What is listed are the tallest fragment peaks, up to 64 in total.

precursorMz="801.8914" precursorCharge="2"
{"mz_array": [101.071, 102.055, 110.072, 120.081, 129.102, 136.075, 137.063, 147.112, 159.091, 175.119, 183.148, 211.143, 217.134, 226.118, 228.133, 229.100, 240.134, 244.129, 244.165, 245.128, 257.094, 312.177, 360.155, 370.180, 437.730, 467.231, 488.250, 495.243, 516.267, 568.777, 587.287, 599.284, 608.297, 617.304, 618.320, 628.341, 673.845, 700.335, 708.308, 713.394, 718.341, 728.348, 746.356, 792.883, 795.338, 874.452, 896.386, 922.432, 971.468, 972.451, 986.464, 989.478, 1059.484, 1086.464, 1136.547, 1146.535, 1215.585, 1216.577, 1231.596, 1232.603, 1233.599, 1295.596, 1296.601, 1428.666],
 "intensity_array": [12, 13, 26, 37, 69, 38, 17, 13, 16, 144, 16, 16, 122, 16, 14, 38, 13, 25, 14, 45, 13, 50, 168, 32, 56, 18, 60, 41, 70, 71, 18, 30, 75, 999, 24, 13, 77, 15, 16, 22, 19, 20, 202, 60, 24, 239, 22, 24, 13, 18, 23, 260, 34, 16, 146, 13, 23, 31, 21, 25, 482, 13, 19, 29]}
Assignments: Imm-E 102.06; Imm-H 110.07; Imm-F 120.08; y1 175.12; int LP-CO 183.15; int LP 211.14; int PF-CO 217.13; a2 229.10; int DK 244.13; int PF 245.13; b2 257.09; y2 312.18; int PFD 360.16; b3 370.18; y7++ 437.73; b4 467.23; int PFDK 488.25; y8++ 495.24; y4 516.27; y9++ 568.78; y10-H2O++ 608.30; y11++ 673.85; int PFDKET 718.34; y6-H2O 728.35; y6 746.36; precursor-H2O++ 792.88; y7 874.45; y8-H2O 971.47; y8-NH3 972.45; b8 986.46; y8 989.48; y9 1136.55; y10-H2O 1215.59; y10-NH3 1216.58; y10 1233.60; b12 1428.67
Rank 1: C(+39.99)ILPFDKETGFHR
Assignment confidence: 75%
Other candidates: other (confidence 25%)
Observed mass: 1601.768 Da

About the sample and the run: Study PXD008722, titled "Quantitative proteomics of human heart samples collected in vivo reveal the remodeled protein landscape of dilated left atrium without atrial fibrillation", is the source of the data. Sample origin: Homo sapiens. Sample details: material: right atrium biopsy; clinical group: mitral valve regurgitation; fraction: 1. Protease: trypsin. Instrument: Q Exactive, HCD.